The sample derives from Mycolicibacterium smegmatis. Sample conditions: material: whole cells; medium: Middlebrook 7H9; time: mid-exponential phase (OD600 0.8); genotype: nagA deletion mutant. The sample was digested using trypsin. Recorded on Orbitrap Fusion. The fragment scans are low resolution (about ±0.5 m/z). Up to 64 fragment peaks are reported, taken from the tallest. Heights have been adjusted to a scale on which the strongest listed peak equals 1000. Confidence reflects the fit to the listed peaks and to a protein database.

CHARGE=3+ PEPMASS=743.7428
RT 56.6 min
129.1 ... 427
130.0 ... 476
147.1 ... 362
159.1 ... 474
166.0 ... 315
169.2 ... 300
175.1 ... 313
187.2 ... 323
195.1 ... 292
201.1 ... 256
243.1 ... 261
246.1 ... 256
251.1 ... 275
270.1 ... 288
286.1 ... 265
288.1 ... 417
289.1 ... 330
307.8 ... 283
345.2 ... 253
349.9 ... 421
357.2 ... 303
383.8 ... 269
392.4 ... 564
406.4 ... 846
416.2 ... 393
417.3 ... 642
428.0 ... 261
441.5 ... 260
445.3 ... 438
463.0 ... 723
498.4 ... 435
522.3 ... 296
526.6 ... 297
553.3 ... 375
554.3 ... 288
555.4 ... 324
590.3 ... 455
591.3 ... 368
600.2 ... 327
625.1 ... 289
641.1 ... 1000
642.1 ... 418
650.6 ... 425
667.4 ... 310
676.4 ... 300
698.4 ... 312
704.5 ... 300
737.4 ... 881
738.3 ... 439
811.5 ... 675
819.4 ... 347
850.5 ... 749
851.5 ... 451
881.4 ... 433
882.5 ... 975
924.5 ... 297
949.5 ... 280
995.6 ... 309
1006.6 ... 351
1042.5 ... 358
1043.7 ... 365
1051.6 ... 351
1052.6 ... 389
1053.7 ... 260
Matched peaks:
  147.1 y(1)
  246.1 y(2)
  590.3 y(6)
  737.4 y(7)
  850.5 y(8)
  949.5 y(9)
  1006.6 y(10)
  251.1 b(2)
  445.3 b(4)
  698.4 b(7)
  349.9 b(7)++
  811.5 b(8)
  406.4 b(8)++
  924.5 b(9)
  463.0 b(9)++
  995.6 b(10)
  555.4 b(11)++
  641.1 b(13)++
  1042.5 b(21)++
  129.1 y(1)-H2O
  498.4 b(10)++ or b(15)+++
  738.3 y(7) isotope
  851.5 y(8) isotope
ID: IHGHPVGIIANNGVLFGESAVK, probability 0.99
Theoretical neutral mass: 2228.2066 Da
Mass error: -0.0 ppm
Intensity explained: 43%
Bond coverage: 14 of 21
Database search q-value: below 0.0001
Measured neutral mass: 2228.207 Da
Order taken from the database: I1-H2, G3-H4, P5-G7, G17-A20